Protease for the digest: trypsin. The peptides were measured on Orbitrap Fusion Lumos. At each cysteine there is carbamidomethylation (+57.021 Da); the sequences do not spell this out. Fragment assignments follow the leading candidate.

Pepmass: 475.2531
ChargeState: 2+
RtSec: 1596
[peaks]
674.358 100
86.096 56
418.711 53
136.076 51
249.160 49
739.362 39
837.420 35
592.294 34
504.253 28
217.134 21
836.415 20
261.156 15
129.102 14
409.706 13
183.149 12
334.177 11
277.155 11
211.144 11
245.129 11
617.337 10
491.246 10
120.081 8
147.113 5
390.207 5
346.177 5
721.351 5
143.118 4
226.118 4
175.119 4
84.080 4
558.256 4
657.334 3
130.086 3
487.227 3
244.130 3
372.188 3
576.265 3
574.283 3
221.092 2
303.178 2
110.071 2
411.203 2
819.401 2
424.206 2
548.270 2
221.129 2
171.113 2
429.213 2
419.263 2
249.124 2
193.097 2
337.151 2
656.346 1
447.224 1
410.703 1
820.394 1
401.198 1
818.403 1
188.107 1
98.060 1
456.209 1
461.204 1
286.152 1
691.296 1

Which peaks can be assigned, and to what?
* 147.113 = y1
* 261.156 = y2
* 491.246 = y4
* 592.294 = y5
* 739.362 = y6
* 836.415 = y7
* 418.711 = y7(2+)
* 211.144 = b2
* 129.102 = y1-H2O
* 130.086 = y1-NH3
* 244.130 = y2-NH3
* 372.188 = y3-H2O
* 574.283 = y5-H2O
* 721.351 = y6-H2O
* 818.403 = y7-H2O
* 409.706 = y7-H2O(2+)
* 183.149 = a2
* 217.134 = PF-CO internal
* 221.129 = FT-CO internal
* 245.129 = PF internal
* 249.124 = FT internal
* 346.177 = PFT internal
* 447.224 = PFTT internal
* 576.265 = PFTTE internal
* 84.080 = immonium K-NH3
* 86.096 = immonium L/I
* 120.081 = immonium F

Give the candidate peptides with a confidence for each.
LPFTTENK [0.99]
Likely interfering peptide: LYGINSAGR, 2+, precursor 475.76. Ions: y1 175.119, b2 277.155, y3 303.178, b3 334.177, y4 390.207, y5 504.253, y6 617.337, y7 674.358, y8 837.420